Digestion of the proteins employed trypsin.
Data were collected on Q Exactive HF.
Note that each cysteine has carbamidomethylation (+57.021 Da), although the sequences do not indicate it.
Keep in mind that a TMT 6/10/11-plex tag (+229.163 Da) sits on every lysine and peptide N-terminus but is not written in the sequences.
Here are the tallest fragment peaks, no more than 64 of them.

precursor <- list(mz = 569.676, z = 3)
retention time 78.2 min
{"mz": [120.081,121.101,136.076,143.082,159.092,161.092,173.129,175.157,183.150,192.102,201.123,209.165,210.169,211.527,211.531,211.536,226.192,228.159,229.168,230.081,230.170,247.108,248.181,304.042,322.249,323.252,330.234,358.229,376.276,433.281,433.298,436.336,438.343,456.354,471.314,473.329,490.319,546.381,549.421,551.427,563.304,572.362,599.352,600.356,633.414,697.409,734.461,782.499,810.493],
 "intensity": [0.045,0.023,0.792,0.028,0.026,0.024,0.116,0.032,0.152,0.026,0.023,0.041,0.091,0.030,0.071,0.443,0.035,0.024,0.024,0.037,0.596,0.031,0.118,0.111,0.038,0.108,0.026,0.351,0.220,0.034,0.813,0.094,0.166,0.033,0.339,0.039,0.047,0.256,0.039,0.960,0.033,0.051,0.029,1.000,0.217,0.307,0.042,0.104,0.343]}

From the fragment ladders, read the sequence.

From precursor m/z 569.676 and charge 3+, the neutral mass comes to 1706.006 Da.

y ladder from the C-terminus, baseline water + proton = 19.018:
y1 376.276: +357.258 = K(+229.16)
y2 433.298: +57.022 = G
y3 546.381: +113.083 = L/I
y4 633.414: +87.033 = S
y5 734.461: +101.047 = T
The gap from the last y ion to the whole peptide (MH+) is 972.55, which corresponds to a stretch of undetermined residues

b-ion ladder, read starting at the N-terminus, from a single proton (1.007):
b1 358.229: +357.222 = Q with the terminal +229.16
b2 471.314: +113.085 = L/I
b3 600.356: +129.042 = E
b4 697.409: +97.053 = P
b5 810.493: +113.084 = L/I

Between the cleavages of b 810.493 and y 734.461, by the precursor mass: 163.07 = Y

Peptide: QLEPIYTSLGK | calculated mass: 1706.002 Da. Caveat: nothing in these steps tells L from I.

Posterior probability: 99%
Peak labels: 136.076 [imm. Y]; 173.129 [int. SL-CO]; 201.123 [int. SL]; 230.170 [tag ion]; 330.234 [a1]; 358.229 [b1]; 376.276 [y1]; 433.298 [y2]; 471.314 [b2]; 546.381 [y3]; 572.362 [a3]; 600.356 [b3]; 633.414 [y4]; 697.409 [b4]; 734.461 [y5]; 782.499 [a5]; 810.493 [b5]